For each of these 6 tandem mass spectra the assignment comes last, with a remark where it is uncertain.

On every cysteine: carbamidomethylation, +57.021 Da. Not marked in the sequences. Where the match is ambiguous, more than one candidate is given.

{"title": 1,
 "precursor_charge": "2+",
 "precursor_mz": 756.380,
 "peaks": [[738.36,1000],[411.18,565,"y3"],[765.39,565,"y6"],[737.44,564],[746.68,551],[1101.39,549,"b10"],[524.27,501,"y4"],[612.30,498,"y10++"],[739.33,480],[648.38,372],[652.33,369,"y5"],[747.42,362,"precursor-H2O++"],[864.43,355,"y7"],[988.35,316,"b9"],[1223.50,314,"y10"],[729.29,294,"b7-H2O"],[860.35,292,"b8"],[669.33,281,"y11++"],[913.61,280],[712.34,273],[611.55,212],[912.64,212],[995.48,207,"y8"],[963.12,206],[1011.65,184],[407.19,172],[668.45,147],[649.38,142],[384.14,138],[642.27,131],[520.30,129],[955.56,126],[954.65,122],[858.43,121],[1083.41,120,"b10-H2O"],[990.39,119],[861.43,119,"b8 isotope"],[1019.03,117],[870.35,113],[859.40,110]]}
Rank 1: SSNPMMVLQLPER[Label:13C(6)15N(4)]
Match confidence: 0.99
Not ruled out: none
Mods: a heavy SILAC label on R13
Explained intensity: 49%
Precursor neutral mass: 1510.745 Da
Residues the ladder does not order: P4-M5, P11-R13

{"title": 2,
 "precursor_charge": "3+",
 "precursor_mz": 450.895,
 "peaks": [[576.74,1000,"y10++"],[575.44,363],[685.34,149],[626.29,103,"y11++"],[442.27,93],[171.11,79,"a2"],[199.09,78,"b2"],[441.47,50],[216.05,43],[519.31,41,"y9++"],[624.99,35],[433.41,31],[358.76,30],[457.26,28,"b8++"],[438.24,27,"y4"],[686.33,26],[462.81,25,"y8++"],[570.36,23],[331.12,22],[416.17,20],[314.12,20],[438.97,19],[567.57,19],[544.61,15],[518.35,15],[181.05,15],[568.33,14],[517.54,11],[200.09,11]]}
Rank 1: VVDLMAHM[Oxidation]ASK[Label:2H(4)]E
Match confidence: 0.55
Not ruled out: VVDLM[Oxidation]AHMASK[Label:2H(4)]E (prob. 0.30)
Positional isomers that this scan does not fully resolve.
Precursor neutral mass: 1349.663 Da

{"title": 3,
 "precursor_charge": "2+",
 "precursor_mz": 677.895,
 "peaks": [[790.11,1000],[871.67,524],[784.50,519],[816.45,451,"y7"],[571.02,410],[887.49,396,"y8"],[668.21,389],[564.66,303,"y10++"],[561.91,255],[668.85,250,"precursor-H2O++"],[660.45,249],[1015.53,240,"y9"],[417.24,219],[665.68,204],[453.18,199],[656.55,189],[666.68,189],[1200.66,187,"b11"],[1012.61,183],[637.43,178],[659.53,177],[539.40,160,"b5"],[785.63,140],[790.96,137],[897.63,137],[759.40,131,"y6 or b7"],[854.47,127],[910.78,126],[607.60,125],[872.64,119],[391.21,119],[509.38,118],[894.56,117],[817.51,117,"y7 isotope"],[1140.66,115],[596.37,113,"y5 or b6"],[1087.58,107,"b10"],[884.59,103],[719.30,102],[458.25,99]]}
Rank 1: LLIQAGYDVNIK[Label:13C(6)15N(2)]
Match confidence: 0.99
Not ruled out: none
Mods: a heavy SILAC label on K12
Explained intensity: 27%
Precursor neutral mass: 1353.775 Da
Residues the ladder does not order: G6-N10

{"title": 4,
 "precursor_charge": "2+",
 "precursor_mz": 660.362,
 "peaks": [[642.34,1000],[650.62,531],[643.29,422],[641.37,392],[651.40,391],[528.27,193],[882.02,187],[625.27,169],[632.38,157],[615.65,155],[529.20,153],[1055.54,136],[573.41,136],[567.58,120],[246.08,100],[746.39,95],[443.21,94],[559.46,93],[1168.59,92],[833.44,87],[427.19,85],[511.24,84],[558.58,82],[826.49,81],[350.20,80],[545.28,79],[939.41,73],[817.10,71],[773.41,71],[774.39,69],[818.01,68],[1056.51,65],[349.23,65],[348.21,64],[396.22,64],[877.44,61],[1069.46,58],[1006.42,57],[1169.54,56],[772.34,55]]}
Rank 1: no reliable match
Precursor neutral mass: 1318.709 Da

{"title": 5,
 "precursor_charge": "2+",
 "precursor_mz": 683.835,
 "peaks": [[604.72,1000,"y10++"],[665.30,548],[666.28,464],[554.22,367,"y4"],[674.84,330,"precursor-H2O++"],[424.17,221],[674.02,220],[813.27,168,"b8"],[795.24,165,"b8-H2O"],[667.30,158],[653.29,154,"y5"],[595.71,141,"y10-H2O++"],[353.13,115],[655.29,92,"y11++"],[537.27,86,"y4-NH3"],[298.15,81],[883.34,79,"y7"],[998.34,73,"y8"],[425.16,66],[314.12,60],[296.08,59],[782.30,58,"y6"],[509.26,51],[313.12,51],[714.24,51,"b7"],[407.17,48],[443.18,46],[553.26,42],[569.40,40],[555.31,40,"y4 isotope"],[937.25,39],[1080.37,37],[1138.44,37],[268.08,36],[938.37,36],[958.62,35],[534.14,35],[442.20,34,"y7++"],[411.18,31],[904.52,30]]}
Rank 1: GTPLDTEVPM[Oxidation]ER[Label:13C(6)]
Match confidence: 0.98
Not ruled out: none
Mods: oxidation on M10 and a heavy SILAC label on R12
Explained intensity: 52%
Precursor neutral mass: 1365.655 Da
Residues the ladder does not order: P3-L4, P9-R12

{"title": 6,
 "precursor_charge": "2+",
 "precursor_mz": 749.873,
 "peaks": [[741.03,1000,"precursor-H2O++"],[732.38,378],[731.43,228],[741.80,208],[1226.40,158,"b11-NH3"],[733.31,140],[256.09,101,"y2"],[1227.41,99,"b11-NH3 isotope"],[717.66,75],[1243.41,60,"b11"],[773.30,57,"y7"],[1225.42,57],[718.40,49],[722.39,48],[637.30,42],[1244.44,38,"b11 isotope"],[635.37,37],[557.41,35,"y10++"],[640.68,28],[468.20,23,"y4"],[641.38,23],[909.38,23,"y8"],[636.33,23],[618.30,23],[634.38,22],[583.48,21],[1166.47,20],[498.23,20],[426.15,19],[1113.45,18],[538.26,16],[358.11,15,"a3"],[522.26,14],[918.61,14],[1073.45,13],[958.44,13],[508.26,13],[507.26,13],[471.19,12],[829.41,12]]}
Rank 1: QQEGFK[Label:13C(6)15N(2)]GTFPDAR[Label:13C(6)15N(4)]
Match confidence: 0.55
Not ruled out: other (prob. 0.45)
Precursor neutral mass: 1497.731 Da

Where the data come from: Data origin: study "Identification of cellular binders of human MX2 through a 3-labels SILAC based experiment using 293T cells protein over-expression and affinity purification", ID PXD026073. Organism: Homo sapiens. Proteins were proteolysed with trypsin. Acquisition instrument: LTQ Orbitrap Velos. Fragment m/z values are accurate only to about 0.5.